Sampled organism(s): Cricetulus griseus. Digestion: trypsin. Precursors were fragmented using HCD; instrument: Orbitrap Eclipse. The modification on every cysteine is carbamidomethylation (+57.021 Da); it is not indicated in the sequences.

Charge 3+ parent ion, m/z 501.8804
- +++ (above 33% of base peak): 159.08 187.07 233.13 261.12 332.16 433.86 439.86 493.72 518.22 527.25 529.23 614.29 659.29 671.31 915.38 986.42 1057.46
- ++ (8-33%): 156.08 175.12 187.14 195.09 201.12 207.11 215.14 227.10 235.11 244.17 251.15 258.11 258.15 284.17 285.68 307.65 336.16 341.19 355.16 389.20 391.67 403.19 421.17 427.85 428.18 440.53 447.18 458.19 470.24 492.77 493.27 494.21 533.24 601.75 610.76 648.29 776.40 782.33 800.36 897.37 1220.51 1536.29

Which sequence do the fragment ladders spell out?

At charge 3+, a precursor m/z of 501.8804 gives a neutral mass of 1502.619 Da.

y ladder, starting at 19.018 for water plus a proton, read from the C-terminus:
y2 284.17: +265.15 = a gap (could be H + K, in either order)
y3 341.19: +57.02 = G
y4 470.24: +129.05 = E
y5 527.25: +57.01 = G
y6 614.29: +87.04 = S
y7 671.31: +57.02 = G
y8 800.36: +129.05 = E
y9 915.38: +115.02 = D
y10 986.42: +71.04 = A
y11 1057.46: +71.04 = A
y12 1220.51: +163.05 = Y
From the last y ion to the intact peptide (MH+): 283.12 = a gap (could be P + W, in either order)

b series (read from the N-terminus; start 1.007, a proton):
b(n) 187.07: +186.06 = a gap (could be W, or A + D, or E + G, in either order)
b(n) 447.18: +260.11 = a gap (could be L/I + M(+15.99), or P + Y, in either order)
b(n) 518.22: +71.04 = A

b 187.07 plus y 1220.51 differs from the neutral mass plus two protons by 97.05 = P

Together the steps give (186.06 Da)PYAADEGSGEG(265.15 Da), with each open stretch written as its mass.

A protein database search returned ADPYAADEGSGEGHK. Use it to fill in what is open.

AD weighs 186.064, for the gap of 186.06.
HK weighs 265.154, for the gap of 265.15.
The whole peptide comes to 1502.627 Da, against 1502.619 measured.

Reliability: confident, 99%
Fragment matches:
- 159.08: a(2)
- 187.07: b(2)
- 195.09: GH internal
- 207.11: YA-CO internal
- 233.13: PY-CO internal
- 235.11: YA internal
- 258.11: AAD internal
- 261.12: PY internal
- 284.17: y(2)
- 307.65: y(6)^2+
- 332.16: PYA internal
- 336.16: y(7)^2+
- 341.19: y(3)
- 391.67: y(8)-H2O^2+
- 403.19: PYAA internal
- 439.86: y(13)^3+
- 447.18: b(4)
- 458.19: y(9)^2+
- 470.24: y(4)
- 493.72: y(10)^2+
- 518.22: b(5)
- 527.25: y(5)
- 529.23: y(11)^2+
- 601.75: y(12)-H2O^2+
- 610.76: y(12)^2+
- 614.29: y(6)
- 659.29: y(13)^2+
- 671.31: y(7)
- 782.33: y(8)-H2O
- 800.36: y(8)
- 897.37: y(9)-H2O
- 915.38: y(9)
- 986.42: y(10)
- 1057.46: y(11)
- 1220.51: y(12)